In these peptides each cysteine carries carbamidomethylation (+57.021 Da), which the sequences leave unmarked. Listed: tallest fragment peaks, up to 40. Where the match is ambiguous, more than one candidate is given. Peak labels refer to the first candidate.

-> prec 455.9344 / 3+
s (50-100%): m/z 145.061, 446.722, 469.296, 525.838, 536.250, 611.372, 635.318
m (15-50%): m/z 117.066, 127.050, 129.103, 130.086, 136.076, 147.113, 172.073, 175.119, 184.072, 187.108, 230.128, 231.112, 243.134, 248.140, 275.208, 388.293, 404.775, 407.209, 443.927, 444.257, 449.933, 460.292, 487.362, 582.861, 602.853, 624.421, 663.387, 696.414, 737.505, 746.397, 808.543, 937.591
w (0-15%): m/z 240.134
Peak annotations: y11++ at 611.372 | y9++ at 525.838 | y8++ at 469.296 | b2 at 145.061 | y1-H2O at 129.103 | y7 at 808.543 | y8-H2O++ at 460.292 | y5 at 624.421 | y8 at 937.591 | a2 at 117.066 | y7++ at 404.775 | y1 at 147.113 | int(GN) at 172.073 | y10++ at 582.861 | y11-NH3++ at 602.853 | y1-NH3 at 130.086 | y4 at 487.362 | y6 at 737.505 | b2-H2O at 127.050 | b3-H2O at 184.072 | p-H2O+++ at 449.933 | y2 at 275.208 | int(LE) at 243.134 | y3 at 388.293
Peptide call: GSGNLEAIHVIKK - 99%
Modifications: none | Molecular formula: C60H104N18O18 | Calculated mass: 1364.7776 Da | Precursor error: +2.8 ppm | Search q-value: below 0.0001 | Protein: T-complex protein 1 subunit beta (Cct2, P80314)

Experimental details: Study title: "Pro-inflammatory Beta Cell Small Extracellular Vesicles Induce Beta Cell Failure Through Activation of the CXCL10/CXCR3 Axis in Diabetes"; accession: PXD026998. Sample species: Mus musculus. Experimental condition: strain: MIN6; material: small extracellular vesicles from beta cells. The proteins had been digested by trypsin. MS2 spectra: HCD, acquired on Orbitrap Fusion Lumos.